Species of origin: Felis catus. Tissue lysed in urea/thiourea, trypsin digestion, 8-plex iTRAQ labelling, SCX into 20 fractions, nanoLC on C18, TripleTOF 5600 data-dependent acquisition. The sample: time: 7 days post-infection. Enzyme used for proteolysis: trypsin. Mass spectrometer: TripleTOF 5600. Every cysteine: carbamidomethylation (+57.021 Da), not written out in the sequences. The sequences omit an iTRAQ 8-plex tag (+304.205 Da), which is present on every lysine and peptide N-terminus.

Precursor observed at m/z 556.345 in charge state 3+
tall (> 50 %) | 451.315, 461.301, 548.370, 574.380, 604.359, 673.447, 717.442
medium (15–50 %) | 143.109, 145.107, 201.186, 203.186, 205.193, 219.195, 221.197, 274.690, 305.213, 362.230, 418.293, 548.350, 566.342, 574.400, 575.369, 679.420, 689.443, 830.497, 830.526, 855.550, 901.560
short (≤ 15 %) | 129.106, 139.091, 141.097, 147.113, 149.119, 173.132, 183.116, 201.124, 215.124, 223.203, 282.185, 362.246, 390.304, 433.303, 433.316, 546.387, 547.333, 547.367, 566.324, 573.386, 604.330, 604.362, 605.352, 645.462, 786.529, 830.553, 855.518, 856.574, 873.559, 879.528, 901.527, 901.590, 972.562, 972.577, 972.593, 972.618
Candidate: IEGLLAAFPK
Reliability: 99%
Other candidates: -
Mods: only the fixed ones
Matched intensity: 35%
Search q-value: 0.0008
From protein: Coatomer subunit delta (ARCN1, A0ABI8ACA0)
Position in protein: 6-15
Measured neutral mass: 1666.013 Da
Residues whose order the peaks leave open: none
Annotation:
y1: 451.315
y2: 548.370
y2++: 274.690
b1: 418.293
b2: 547.333
b3: 604.359
b4: 717.442
b5: 830.526
b6: 901.560
b7: 972.593
y1-H2O: 433.303
a1: 390.304
a4: 689.443
intact tag: 305.213